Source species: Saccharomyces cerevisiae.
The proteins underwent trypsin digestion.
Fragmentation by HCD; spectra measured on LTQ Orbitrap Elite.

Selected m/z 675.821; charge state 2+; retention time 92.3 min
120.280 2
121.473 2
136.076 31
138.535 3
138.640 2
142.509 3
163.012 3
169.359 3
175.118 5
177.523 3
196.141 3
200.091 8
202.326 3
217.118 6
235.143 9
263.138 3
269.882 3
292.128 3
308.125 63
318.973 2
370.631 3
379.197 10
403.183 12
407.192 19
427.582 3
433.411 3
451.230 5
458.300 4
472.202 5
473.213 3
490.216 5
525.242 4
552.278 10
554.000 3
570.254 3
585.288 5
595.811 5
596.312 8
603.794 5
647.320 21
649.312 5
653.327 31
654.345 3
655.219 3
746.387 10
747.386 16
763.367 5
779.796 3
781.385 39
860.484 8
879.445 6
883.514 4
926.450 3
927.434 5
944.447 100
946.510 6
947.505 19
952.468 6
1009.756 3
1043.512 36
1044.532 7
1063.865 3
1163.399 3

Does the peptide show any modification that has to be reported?
No modifications to list.

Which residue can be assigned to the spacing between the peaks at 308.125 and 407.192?
That is a gap of 99.067, so it matches valine (V) (residue mass 99.068).

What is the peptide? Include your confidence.
SGYVYQTTFER (high)

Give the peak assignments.
136.076 -> Y immonium; 175.118 -> y1; 235.143 -> int(YV-CO); 263.138 -> int(YV); 292.128 -> int(YQ); 308.125 -> b3; 379.197 -> a4; 407.192 -> b4; 451.230 -> y3; 552.278 -> y4; 570.254 -> b5; 603.794 -> y9^2; 653.327 -> y5; 763.367 -> y6-H2O; 781.385 -> y6; 944.447 -> y7; 1043.512 -> y8

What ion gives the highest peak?
The peak at m/z 944.447 comes from y7, that is, the last 7 residues (YQTTFER), charge 1+.

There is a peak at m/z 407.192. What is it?
Identity of m/z 407.192: b4 - the first 4 residues (SGYV), charge 1+.

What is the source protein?
Ketol-acid reductoisomerase, mitochondrial (ILV5, P06168), residues 240 to 250.